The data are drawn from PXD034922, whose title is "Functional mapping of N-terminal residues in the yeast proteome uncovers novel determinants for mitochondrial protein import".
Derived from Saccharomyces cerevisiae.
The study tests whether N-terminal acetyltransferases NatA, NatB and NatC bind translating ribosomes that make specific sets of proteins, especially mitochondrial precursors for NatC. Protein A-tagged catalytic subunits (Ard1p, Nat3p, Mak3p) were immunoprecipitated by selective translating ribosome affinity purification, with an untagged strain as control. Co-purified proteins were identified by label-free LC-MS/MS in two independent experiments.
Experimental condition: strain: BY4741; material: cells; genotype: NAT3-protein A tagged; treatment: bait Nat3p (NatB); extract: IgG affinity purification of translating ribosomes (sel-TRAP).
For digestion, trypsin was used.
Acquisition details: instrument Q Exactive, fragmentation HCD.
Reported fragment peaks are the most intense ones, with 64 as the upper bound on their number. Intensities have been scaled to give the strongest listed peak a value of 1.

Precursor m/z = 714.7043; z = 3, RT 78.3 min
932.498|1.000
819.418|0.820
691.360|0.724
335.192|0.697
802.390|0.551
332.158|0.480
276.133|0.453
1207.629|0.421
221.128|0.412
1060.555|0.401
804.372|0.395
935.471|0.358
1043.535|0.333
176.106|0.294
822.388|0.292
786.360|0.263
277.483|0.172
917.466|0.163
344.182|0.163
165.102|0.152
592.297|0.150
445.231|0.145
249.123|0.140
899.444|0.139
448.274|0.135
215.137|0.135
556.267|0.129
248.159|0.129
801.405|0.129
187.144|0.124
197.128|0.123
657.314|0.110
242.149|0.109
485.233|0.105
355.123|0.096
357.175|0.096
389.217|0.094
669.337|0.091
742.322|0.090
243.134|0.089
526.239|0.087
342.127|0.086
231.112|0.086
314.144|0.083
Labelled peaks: 248.159 y(2) +TK; 335.192 y(3) +S; 448.274 y(4) +I; 691.360 y(6) +NE; 819.418 y(7) +Q; 932.498 y(8) +L; 1060.555 y(9) +Q; 1207.629 y(10) +F; 249.123 b(2) +FT; 592.297 b(5) +TIE; 822.388 b(7) +TE; 935.471 b(8) +I; 801.405 y(7)-H2O; 802.390 y(7)-NH3; 1043.535 y(9)-NH3; 231.112 b(2)-H2O; 332.158 b(3)-H2O; 804.372 b(7)-H2O; 917.466 b(8)-H2O; 221.128 a(2); 187.144 internal-TI-CO; 197.128 internal-TI-H2O; 215.137 internal-TI; 242.149 internal-QL; 243.134 internal-IE; 276.133 internal-FQ; 344.182 internal-TIE; 357.175 internal-NEI; 389.217 internal-IFQ; 445.231 internal-TTIE; 485.233 internal-LQNE
Proposed peptide: FTTIETEIFQLQNEISTK
Certainty: 99%
PTMs: none
Chemical formula: C96H152N22O33
Monoisotopic mass: 2141.0892 Da
Precursor mass error: +0.9 ppm
Share of listed intensity explained: 84%
Cleavages seen: 11 of 17
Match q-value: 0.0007
Protein's organism: Saccharomyces cerevisiae
Neutral mass: 2141.091 Da
Peptide ends: one end was not made by the enzyme
Order not fixed by the main ion series: F1-T2, T3-E5, T6-E7, N13-E14, T17-K18